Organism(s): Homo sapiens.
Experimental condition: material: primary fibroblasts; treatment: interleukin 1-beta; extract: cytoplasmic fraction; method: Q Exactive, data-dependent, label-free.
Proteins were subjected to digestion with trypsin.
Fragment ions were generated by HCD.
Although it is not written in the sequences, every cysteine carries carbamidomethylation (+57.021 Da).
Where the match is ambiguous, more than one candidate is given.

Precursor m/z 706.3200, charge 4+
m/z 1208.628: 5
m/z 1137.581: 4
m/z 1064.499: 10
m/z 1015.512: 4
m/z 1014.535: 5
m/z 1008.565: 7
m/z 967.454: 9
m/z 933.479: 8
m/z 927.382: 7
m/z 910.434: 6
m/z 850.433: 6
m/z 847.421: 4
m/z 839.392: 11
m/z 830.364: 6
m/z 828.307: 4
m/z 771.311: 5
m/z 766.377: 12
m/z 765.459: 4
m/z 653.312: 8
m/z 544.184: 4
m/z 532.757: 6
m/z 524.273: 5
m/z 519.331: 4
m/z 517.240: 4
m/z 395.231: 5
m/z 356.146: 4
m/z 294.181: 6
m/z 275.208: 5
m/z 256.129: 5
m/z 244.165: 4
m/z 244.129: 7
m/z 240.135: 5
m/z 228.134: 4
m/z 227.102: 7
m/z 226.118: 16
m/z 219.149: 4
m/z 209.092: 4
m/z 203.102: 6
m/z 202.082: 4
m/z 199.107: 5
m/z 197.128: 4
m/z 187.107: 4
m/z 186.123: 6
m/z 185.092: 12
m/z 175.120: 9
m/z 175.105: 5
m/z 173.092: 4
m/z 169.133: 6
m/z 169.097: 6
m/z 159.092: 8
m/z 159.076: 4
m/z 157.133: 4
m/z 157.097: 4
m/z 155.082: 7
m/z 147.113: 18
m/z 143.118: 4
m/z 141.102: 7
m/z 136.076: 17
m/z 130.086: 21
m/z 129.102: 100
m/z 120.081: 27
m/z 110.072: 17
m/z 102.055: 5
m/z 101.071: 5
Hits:
1. DGDKPEETQ[Deamidated]GKAEKDEPGAWEETFK: 75%
2. DGDKPEETQGKAEKDEPGAWEETFK with an M+1 precursor: 15%
Neutral mass: 2821.251 Da
Annotation under the best match: immonium E = 102.055, immonium F = 120.081, y1-H2O = 129.102, y1-NH3 = 130.086, y1 = 147.113, immonium W = 159.092, internal PGA = 226.118, y2 = 294.181, internal PEE = 356.146, y3 = 395.231, y4 = 524.273, y9++ = 532.757, y5 = 653.312, b7 = 771.311, y6 = 839.392, y7 = 910.434, y8 = 967.454, y9 = 1064.499